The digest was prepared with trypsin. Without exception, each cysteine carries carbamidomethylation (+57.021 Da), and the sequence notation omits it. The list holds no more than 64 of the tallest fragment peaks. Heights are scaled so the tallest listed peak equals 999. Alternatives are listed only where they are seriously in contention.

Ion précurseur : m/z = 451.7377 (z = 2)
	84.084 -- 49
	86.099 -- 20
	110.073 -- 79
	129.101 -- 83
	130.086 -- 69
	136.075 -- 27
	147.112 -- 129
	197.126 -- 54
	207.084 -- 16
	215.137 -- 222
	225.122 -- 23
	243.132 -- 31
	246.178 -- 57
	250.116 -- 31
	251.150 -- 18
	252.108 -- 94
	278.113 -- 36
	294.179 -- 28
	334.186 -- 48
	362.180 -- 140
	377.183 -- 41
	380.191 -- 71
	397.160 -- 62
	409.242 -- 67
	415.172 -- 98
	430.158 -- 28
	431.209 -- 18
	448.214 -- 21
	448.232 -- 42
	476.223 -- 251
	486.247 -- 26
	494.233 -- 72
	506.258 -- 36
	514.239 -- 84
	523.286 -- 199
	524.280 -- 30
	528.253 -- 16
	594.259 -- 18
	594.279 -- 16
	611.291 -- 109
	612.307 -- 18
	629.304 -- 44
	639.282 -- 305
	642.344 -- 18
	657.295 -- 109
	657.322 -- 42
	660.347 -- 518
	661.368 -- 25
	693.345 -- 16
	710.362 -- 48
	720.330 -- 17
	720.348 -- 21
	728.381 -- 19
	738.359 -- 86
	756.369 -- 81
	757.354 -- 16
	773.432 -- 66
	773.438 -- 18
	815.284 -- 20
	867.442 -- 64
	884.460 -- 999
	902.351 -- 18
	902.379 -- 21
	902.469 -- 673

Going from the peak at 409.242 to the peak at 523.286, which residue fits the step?
The gap amounts to 114.044; the matching residue is asparagine (N) at residue mass 114.043.

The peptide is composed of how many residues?
7 residues in total.

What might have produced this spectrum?
ELHNYVK
Assignment confidence: very high
Next best: none close

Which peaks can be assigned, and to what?
immonium L/I = 86.10; immonium H = 110.07; y1-H2O = 129.10; y1-NH3 = 130.09; immonium Y = 136.08; y1 = 147.11; a2 = 215.14; b2-H2O = 225.12; b2 = 243.13; y2 = 246.18; internal-NY-CO = 250.12; internal-LH = 251.15; internal-HN = 252.11; internal-NY = 278.11; b3-H2O = 362.18; internal-NYV = 377.18; b3 = 380.19; y3 = 409.24; internal-HNY = 415.17; b4-H2O = 476.22; b4 = 494.23; y4-NH3 = 506.26; internal-HNYV = 514.24; y4 = 523.29; internal-LHNY = 528.25; a5 = 629.30; b5-H2O = 639.28; b5 = 657.30; y5 = 660.35; b6-H2O = 738.36; b6 = 756.37; y6 = 773.43; parent = 902.47